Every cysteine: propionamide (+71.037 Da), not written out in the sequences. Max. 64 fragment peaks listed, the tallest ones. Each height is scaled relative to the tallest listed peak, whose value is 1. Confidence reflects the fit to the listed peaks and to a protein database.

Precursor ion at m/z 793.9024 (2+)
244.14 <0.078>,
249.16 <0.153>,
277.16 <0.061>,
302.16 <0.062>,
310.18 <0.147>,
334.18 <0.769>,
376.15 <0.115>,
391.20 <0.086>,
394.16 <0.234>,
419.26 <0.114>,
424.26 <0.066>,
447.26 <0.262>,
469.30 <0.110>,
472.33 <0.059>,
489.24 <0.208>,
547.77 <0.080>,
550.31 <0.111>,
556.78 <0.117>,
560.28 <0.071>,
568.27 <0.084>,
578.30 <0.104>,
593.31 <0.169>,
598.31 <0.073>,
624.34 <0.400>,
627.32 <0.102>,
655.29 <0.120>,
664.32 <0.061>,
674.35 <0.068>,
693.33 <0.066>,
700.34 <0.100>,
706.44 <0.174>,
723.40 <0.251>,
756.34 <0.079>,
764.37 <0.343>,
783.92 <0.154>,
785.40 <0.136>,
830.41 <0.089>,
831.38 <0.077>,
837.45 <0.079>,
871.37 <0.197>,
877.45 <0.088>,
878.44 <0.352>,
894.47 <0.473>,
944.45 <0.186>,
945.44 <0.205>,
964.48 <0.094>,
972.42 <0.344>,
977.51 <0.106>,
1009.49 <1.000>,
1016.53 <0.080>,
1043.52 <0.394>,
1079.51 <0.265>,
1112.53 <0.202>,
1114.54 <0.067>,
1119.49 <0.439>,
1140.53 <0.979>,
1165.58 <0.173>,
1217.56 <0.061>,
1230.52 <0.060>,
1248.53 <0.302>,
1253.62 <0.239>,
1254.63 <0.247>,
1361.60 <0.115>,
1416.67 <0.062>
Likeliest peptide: GLYLMDGNVSNIYK
How sure: high
Other contenders: nothing close
Elemental formula: C71H111N17O22S | Precursor error: +5.8 ppm | Explained intensity: 47% | Bonds covered: 8 of 13 | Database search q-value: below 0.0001 | Source protein: Cytoplasmic FMR1-interacting protein 2 (CYFIP2, Q96F07) | Position in protein: 270-283 | Organism: Homo sapiens | Observed mass: 1585.790 Da | Order not fixed by the main ion series: G1-L2, S10-K14
Fragment ions: LY-CO internal at 249.16; LY internal at 277.16; b_3 at 334.18; a_4 at 419.26; b_4 at 447.26; a_5 at 550.31; b_5 at 578.30; y_5 at 624.34; y_11++ at 627.32; b_6 at 693.33; y_12-NH3++ at 700.34; y_6 at 723.40; y_7 at 837.45; y_8 at 894.47; b_9-H2O at 945.44; y_9 at 1009.49; y_10 at 1140.53; y_11 at 1253.62; y_11 iso1 at 1254.63; y_12 at 1416.67

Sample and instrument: The sample was sourced from Homo sapiens. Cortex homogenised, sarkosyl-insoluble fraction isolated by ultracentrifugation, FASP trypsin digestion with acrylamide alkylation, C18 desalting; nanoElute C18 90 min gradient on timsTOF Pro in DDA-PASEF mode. Experimental condition: material: cerebral cortex; clinical group: chronic traumatic encephalopathy; extract: sarkosyl-insoluble fraction. The protein sample was treated with trypsin for digestion. Spectra from timsTOF Pro.